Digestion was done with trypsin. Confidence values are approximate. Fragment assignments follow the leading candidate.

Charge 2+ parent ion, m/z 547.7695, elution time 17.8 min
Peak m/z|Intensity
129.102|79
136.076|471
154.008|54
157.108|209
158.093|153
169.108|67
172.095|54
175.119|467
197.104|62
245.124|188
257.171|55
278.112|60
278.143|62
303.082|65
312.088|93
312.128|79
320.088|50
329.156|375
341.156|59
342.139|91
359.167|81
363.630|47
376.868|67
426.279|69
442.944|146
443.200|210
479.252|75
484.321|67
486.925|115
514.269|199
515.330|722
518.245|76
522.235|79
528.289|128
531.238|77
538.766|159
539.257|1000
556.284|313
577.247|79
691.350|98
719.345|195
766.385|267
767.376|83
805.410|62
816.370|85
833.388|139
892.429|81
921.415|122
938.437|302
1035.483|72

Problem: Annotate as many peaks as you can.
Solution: 136.076: imm Y | 157.108: y1-H2O | 158.093: y1-NH3 | 175.119: y1 | 197.104: b2-NH3 | 245.124: y2-NH3 | 278.112: YN internal | 312.128: b3-NH3 | 329.156: b3 | 359.167: y3-NH3 | 443.200: b4 | 522.235: y4-NH3 | 528.289: a5 | 538.766: precursor-H2O++ | 539.257: y4 | 556.284: b5 | 691.350: a6 | 719.345: b6 | 766.385: y6 | 816.370: b7-NH3 | 833.388: b7 | 921.415: y8-NH3 | 938.437: y8

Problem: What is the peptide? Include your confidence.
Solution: RGDNIYNSR - 0.99

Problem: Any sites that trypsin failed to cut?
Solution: The enzyme failed to cut after R1, giving a count of 1.